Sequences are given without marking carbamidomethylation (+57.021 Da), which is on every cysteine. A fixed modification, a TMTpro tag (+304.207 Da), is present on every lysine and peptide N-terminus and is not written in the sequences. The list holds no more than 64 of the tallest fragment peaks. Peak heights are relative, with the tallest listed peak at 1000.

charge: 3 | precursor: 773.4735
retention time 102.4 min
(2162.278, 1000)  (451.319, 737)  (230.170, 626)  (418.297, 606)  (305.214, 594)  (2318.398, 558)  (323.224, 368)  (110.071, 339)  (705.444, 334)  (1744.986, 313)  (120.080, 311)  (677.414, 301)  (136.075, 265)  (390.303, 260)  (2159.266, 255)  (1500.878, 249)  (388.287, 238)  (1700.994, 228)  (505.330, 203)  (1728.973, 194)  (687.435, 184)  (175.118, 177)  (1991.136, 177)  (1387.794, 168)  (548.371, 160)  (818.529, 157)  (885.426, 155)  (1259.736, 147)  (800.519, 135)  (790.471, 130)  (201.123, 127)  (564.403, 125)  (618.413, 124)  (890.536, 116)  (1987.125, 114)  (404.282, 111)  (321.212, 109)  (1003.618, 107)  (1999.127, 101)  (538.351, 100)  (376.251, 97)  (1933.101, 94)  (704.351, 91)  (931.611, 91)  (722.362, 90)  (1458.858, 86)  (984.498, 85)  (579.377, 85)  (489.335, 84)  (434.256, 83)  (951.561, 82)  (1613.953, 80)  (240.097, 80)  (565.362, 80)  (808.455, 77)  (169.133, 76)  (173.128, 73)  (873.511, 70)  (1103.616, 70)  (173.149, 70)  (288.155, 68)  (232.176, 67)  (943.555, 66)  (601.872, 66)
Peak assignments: [(451.32, "y1+"), (677.41, "y3+"), (890.54, "y5+"), (1003.62, "y6+"), (1259.74, "y8+"), (1387.79, "y9+"), (1500.88, "y10+"), (1613.95, "y11+"), (1700.99, "y12+"), (418.30, "b1+"), (505.33, "b2+"), (618.41, "b3+"), (705.44, "b4+"), (818.53, "b5+"), (931.61, "b6+"), (873.51, "y5-NH3+"), (687.44, "b4-H2O+"), (800.52, "b5-H2O+"), (390.30, "a1+"), (2318.40, "prec+"), (288.16, "int SLS"), (305.21, "intact tag")]
ID: ISLSILQQQLGRPEK (near certain)
Error: +0.3 ppm | Matched intensity: 44% | Backbone bonds with an ion: 11 of 14 | From protein: General transcription factor IIIC, polypeptide 3 (Gtf3c3, Q3TMP1) | Organism: Mus musculus | Observed mass: 2317.399 Da | Residues whose order the peaks leave open: G11-R12, P13-E14

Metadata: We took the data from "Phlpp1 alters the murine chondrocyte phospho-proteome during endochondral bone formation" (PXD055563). The biological source of the sample is Mus musculus. Experimental condition: material: chondrocytes; extract: total protein (unenriched); fraction: 11. Proteins were digested with trypsin. Tandem mass spectra were obtained on Orbitrap Fusion Lumos.